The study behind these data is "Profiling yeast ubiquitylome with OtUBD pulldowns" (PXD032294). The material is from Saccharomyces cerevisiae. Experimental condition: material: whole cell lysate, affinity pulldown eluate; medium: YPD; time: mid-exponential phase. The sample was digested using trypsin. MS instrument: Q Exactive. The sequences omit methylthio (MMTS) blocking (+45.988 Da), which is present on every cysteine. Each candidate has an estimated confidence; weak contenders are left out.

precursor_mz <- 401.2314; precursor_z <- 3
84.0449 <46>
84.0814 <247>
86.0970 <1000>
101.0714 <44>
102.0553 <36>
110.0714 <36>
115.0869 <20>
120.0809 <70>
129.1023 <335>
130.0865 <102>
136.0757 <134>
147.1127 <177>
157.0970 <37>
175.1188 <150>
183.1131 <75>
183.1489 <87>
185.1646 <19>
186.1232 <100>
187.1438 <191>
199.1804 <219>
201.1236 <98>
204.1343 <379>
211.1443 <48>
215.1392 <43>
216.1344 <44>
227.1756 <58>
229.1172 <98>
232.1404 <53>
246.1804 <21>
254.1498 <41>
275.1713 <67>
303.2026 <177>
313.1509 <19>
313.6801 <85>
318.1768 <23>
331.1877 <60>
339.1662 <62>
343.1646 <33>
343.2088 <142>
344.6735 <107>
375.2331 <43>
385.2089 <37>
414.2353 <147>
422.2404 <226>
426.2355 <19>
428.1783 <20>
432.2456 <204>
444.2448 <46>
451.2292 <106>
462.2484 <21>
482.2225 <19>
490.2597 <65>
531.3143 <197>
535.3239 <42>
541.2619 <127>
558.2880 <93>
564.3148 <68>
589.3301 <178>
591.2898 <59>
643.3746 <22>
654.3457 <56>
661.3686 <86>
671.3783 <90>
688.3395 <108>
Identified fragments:
ion	m/z
imm. E-18	84.0449
imm. K-17	84.0814
imm. L/I	86.0970
imm. E	102.0553
y_1-18	129.1023
y_1-17	130.0865
y_1	147.1127
internal VG	157.0970
y_2-18	186.1232
internal DI-28	201.1236
y_2	204.1343
b_2	216.1344
internal DI	229.1172
y_3	303.2026
b_3-18	313.1509
internal VEVG	385.2089
y_4-18	414.2353
b_4-18	426.2355
y_4	432.2456
b_4	444.2448
y_5	531.3143
b_5-17	541.2619
b_5	558.2880
a_6	643.3746
b_6-17	654.3457
b_6	671.3783
Top hit: SKDINIVEVGK
Match probability: 99%
Alternatives: n/a
Modifications: none | Elemental formula: C52H92N14O18 | Theoretical neutral mass: 1200.6714 Da | Backbone bonds with an ion: 8 of 10 | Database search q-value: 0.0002 | From protein: Nucleoporin NIC96 (NIC96, P34077) | Precursor neutral mass: 1200.672 Da